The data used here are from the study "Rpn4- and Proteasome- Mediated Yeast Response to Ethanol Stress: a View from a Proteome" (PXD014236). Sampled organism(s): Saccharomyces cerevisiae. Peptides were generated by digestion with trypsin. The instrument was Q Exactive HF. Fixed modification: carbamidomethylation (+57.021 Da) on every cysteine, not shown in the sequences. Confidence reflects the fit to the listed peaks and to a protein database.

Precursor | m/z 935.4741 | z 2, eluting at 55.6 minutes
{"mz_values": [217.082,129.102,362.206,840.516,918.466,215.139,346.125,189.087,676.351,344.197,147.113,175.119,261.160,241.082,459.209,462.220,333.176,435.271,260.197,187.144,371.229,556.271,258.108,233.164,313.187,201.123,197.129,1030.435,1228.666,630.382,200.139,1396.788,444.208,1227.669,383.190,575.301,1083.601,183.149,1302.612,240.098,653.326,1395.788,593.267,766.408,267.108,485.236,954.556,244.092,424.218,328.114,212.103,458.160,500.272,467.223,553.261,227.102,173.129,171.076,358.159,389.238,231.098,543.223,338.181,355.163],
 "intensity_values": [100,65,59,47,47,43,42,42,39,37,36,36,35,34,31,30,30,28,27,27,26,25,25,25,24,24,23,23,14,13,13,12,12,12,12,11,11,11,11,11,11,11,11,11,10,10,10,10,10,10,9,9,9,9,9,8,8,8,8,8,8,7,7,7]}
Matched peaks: y(1)-H2O+ (129.102) | y(1)+ (147.113) | a(2)+ (189.087) | b(2)+ (217.082) | y(2)+ (260.197) | int(PSK) (313.187) | b(3)-H2O+ (328.114) | b(3)+ (346.125) | y(3)-H2O+ (371.229) | y(3)+ (389.238) | y(4)-NH3+ (500.272) | int(PSKEN) (556.271) | y(5)+ (630.382) | int(PSKENP) (653.326) | y(7)+ (840.516) | y(8)+ (954.556) | b(9)+ (1030.435) | y(9)+ (1083.601) | y(12)+ (1395.788) | y(12)+ isotope (1396.788)
Candidate peptides:
1) SEEEPSKENPILQELK | 0.99
Modifications: none | Matched intensity: 40% | Backbone bonds with an ion: 10 of 15 | Taxon: Saccharomyces cerevisiae | Measured neutral mass: 1868.934 Da | Order not shown by the fragments: S1-E2, P5-K7, P10-I11, L12-Q13